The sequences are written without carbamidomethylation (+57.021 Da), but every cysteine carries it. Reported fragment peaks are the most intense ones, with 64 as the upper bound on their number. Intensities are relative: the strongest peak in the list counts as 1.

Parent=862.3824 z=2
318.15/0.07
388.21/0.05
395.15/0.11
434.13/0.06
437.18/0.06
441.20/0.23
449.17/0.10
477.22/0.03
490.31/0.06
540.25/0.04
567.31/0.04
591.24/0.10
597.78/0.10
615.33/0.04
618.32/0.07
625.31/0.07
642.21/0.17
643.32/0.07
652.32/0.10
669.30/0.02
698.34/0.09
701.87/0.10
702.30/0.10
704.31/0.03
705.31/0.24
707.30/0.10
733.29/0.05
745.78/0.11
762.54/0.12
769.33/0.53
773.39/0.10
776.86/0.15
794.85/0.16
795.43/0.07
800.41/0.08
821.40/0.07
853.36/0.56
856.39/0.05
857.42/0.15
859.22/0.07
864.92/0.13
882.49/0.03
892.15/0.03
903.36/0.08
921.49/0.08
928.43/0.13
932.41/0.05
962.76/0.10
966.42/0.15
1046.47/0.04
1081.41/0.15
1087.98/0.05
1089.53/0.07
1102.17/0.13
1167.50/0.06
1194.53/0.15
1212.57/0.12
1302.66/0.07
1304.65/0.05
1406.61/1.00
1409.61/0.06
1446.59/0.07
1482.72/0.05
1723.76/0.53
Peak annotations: 591.24 y5 | 966.42 y8 +IDF | 1194.53 y10 +ID | 597.78 y10++ | 1406.61 y12 +PD | 769.33 y13++ +M | 318.15 b3 +VSM | 643.32 b6 +PDI | 625.31 b6-H2O | 853.36 precursor-H2O++ | 1723.76 precursor | 441.20 internal PDID
Proposed sequence: VSMPDIDIDFDDEGR (prob. 0.90)
Formula: C72H110N18O29S
Calculated monoisotopic mass: 1722.7407 Da
Matched intensity: 45%
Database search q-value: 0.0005

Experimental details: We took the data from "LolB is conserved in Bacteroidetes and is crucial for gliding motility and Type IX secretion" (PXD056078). The sample comes from Flavobacterium johnsoniae. The digest was prepared with trypsin. Instrument: timsTOF Pro.